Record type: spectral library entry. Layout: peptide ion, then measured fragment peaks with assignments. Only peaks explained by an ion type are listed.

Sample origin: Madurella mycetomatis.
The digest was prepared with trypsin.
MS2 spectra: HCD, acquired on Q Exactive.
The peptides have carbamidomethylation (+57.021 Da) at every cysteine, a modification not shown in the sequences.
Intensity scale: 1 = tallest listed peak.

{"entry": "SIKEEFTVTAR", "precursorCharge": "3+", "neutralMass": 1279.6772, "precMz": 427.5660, "Mz": [145.097,158.093,173.092,173.128,175.119,201.123,221.129,231.113,240.134,246.156,249.121,258.145,330.177,347.204,446.273,458.259,547.324,587.303], "abundance": [0.202,0.301,0.275,1.000,0.865,0.158,0.390,0.123,0.148,0.212,0.104,0.111,0.173,0.918,0.582,0.105,0.409,0.205], "assignment": ["int TA-CO","y(1)-NH3+","int TA","a(2)+","y(1)+","b(2)+","int FT-CO","int FT-H2O","int KE-H2O","y(2)+","int FT","int KE","y(3)-NH3+","y(3)+","y(4)+","b(4)+","y(5)+","b(5)+"]}
Estimated probability: 99%

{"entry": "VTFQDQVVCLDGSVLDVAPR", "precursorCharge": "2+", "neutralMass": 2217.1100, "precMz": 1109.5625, "Mz": [175.118,183.112,201.122,244.092,255.145,272.171,276.134,343.208,372.151,391.162,442.277,476.252,557.307,573.258,670.385,701.323,913.507,1028.534,1141.626,1301.656,1400.731,1499.779], "abundance": [0.173,0.119,0.097,0.321,0.128,0.313,0.271,0.329,0.184,0.236,1.000,0.120,0.217,0.149,0.151,0.181,0.907,0.276,0.362,0.800,0.871,0.369], "assignment": ["y(1)+","b(2)-H2O+","b(2)+","int QD","y(2)-NH3+","y(2)+","int FQ","y(3)+","int QDQ","int FQD","y(4)+","b(4)+","y(5)+","b(5)-H2O+","y(6)+","b(6)-H2O+","y(9)+","y(10)+","y(11)+","y(12)+","y(13)+","y(14)+"]}
Estimated probability: 99%